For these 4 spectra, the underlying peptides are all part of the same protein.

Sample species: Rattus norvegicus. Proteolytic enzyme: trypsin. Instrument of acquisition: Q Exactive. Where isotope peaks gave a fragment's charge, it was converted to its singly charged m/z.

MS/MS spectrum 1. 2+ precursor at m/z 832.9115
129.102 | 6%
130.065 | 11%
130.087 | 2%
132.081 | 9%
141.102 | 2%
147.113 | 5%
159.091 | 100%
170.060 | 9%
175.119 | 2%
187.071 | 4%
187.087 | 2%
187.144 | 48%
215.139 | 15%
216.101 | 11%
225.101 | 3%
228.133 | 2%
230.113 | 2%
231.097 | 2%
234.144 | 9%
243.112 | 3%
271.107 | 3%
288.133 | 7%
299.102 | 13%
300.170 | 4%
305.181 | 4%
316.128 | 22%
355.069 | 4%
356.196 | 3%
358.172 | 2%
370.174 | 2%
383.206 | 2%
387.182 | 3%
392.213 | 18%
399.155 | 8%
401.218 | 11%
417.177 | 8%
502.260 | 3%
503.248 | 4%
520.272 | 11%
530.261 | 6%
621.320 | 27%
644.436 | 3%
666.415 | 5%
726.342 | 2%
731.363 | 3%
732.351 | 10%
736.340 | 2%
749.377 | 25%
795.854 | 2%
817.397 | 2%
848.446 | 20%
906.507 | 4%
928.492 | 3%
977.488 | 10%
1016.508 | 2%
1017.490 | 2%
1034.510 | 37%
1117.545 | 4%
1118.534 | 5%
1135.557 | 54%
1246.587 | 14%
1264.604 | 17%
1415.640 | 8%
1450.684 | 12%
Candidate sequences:
#1 TLWETGEVQTQSASK (0.99)
Assignments: 129.102 = y1-H2O | 130.087 = y1-NH3 | 147.113 = y1 | 159.091 = immonium W | 187.071 = internal-GE | 187.144 = a2 | 215.139 = b2 | 228.133 = internal-VQ | 230.113 = internal-QT | 231.097 = internal-ET | 234.144 = y2 | 288.133 = internal-WE-CO | 300.170 = internal-LW | 305.181 = y3 | 316.128 = internal-WE | 358.172 = internal-QTQ | 383.206 = b3-H2O | 392.213 = y4 | 401.218 = b3 | 417.177 = internal-WET | 502.260 = y5-H2O | 503.248 = y5-NH3 | 520.272 = y5 | 530.261 = b4 | 621.320 = y6 | 731.363 = y7-H2O | 732.351 = y7-NH3 | 749.377 = y7 | 848.446 = y8 | 977.488 = y9 | 1016.508 = y10-H2O | 1017.490 = y10-NH3 | 1034.510 = y10 | 1117.545 = y11-H2O | 1118.534 = y11-NH3 | 1135.557 = y11 | 1246.587 = y12-H2O | 1264.604 = y12 | 1450.684 = y13

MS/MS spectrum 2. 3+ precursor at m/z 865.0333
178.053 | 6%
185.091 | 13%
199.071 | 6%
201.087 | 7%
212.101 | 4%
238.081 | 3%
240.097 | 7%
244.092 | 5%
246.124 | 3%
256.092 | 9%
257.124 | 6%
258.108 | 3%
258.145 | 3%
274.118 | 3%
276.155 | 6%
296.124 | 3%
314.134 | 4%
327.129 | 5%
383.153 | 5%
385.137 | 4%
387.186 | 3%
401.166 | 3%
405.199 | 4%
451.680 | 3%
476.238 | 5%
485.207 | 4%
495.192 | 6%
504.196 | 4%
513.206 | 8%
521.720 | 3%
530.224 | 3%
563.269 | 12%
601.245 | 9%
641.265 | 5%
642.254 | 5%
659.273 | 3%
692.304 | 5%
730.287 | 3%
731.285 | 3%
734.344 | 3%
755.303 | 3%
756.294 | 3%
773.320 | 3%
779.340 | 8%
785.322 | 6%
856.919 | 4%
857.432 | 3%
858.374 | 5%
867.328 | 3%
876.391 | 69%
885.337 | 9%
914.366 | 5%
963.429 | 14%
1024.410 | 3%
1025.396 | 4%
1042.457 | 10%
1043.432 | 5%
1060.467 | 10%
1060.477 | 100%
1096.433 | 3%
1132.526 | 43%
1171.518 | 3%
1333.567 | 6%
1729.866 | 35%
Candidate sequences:
#1 QQSWENEGTAEGSEPSPSESAEEK (0.99)
Assignments: 185.091 = internal-PS | 201.087 = internal-AE | 240.097 = b2-NH3 | 244.092 = internal-EN | 246.124 = internal-SW-CO | 257.124 = b2 | 258.108 = internal-AEG | 258.145 = y2-H2O | 274.118 = internal-SW | 276.155 = y2 | 296.124 = internal-SEP-H2O | 314.134 = internal-SEP | 327.129 = b3-NH3 | 387.186 = y3-H2O | 401.166 = internal-SEPS | 405.199 = y3 | 476.238 = y4 | 513.206 = b4-NH3 | 563.269 = y5 | 601.245 = internal-PSESAE | 641.265 = b5-H2O | 642.254 = b5-NH3 | 659.273 = b5 | 692.304 = y6 | 755.303 = b6-H2O | 756.294 = b6-NH3 | 773.320 = b6 | 779.340 = y7 | 858.374 = y8-H2O | 876.391 = y8 | 885.337 = b7-NH3 | 963.429 = y9 | 1042.457 = y10-H2O | 1043.432 = y10-NH3 | 1060.477 = y10 | 1171.518 = y11-H2O | 1333.567 = y13

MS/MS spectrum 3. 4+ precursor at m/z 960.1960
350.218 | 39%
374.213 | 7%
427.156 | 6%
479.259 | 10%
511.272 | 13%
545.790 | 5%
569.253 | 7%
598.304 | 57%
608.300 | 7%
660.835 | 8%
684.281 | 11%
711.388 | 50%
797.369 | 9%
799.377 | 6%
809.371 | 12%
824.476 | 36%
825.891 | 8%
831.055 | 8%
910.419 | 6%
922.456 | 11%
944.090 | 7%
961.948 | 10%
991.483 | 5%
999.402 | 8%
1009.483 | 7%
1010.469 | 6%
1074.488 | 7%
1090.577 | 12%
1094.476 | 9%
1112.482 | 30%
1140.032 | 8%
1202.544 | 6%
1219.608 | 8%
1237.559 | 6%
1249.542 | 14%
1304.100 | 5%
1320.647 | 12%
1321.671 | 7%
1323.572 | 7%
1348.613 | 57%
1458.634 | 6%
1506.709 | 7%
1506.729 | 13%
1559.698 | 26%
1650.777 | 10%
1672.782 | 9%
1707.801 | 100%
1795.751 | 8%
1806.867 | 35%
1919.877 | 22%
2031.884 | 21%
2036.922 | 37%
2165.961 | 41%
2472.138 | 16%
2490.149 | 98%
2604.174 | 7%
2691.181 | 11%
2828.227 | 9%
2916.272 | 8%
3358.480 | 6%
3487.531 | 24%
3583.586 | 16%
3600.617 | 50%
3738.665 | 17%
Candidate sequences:
#1 VHLEESNLSHSDPNIEDDVGGSGETEEHLISHQAR (0.99)
Assignments: 350.218 = b3 | 374.213 = y3 | 427.156 = internal-SHSD | 479.259 = b4 | 511.272 = y4 | 545.790 = y9^2 | 569.253 = internal-PNIED | 598.304 = y5 | 608.300 = b5 | 660.835 = y11^2 | 684.281 = internal-PNIEDD | 711.388 = y6 | 797.369 = y14^2 | 809.371 = b7 | 824.476 = y7 | 825.891 = y15^2 | 922.456 = b8 | 991.483 = b9-H2O | 1009.483 = b9 | 1010.469 = y28^3 | 1074.488 = y20-H2O^2 | 1090.577 = y9 | 1094.476 = b20^2 | 1140.032 = y21^2 | 1219.608 = y10 | 1320.647 = y11 | 1348.613 = b12 | 1458.634 = y27^2 | 1506.729 = y13 | 1559.698 = b14 | 1650.777 = y15 | 1672.782 = b15 | 1707.801 = y16 | 1806.867 = y17 | 2031.884 = b18 | 2036.922 = y19 | 2165.961 = y20 | 2472.138 = y23-H2O | 2490.149 = y23 | 2916.272 = y27 | 3583.586 = y33-H2O | 3738.665 = y34

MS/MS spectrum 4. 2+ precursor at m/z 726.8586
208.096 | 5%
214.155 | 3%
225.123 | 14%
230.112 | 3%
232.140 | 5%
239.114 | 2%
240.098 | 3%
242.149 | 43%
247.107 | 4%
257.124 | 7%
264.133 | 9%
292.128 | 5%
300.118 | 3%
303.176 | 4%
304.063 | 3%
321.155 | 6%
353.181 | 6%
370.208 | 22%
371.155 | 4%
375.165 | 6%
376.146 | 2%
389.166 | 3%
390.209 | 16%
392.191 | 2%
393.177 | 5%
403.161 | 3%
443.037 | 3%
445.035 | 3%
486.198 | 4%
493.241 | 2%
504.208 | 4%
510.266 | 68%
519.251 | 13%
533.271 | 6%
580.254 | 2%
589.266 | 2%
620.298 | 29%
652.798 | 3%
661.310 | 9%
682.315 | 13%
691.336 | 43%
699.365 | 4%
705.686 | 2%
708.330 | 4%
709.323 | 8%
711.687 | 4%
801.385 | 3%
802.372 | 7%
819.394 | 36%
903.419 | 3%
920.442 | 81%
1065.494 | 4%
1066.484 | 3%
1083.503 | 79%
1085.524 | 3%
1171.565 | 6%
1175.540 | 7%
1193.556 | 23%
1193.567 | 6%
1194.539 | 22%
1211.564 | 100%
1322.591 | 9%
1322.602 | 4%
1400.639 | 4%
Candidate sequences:
#1 LQQYTQATESAGR (0.99)
Assignments: 214.155 = a2 | 225.123 = b2-NH3 | 230.112 = internal-TQ | 232.140 = y2 | 242.149 = b2 | 257.124 = internal-QQ | 264.133 = internal-QY-CO | 292.128 = internal-QY | 303.176 = y3 | 353.181 = b3-NH3 | 370.208 = b3 | 375.165 = internal-QYT-H2O | 389.166 = internal-ATES | 390.209 = y4 | 393.177 = internal-QYT | 519.251 = y5 | 533.271 = b4 | 620.298 = y6 | 661.310 = y12-H2O^2 | 691.336 = y7 | 801.385 = y8-H2O | 802.372 = y8-NH3 | 819.394 = y8 | 903.419 = y9-NH3 | 920.442 = y9 | 1065.494 = y10-H2O | 1066.484 = y10-NH3 | 1083.503 = y10 | 1193.556 = y11-H2O | 1194.539 = y11-NH3 | 1211.564 = y11 | 1322.602 = y12-NH3

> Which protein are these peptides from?
Lymphocyte-specific protein 1 (Lsp1, A0A8I5ZYW3).

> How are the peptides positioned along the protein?
QQSWENEGTAEGSEPSPSESAEEK (225-248), VHLEESNLSHSDPNIEDDVGGSGETEEHLISHQAR (259-293), LQQYTQATESAGR (350-362), TLWETGEVQTQSASK (384-398).

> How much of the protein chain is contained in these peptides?
The peptides include 87 of the 458 residues of the protein (19%).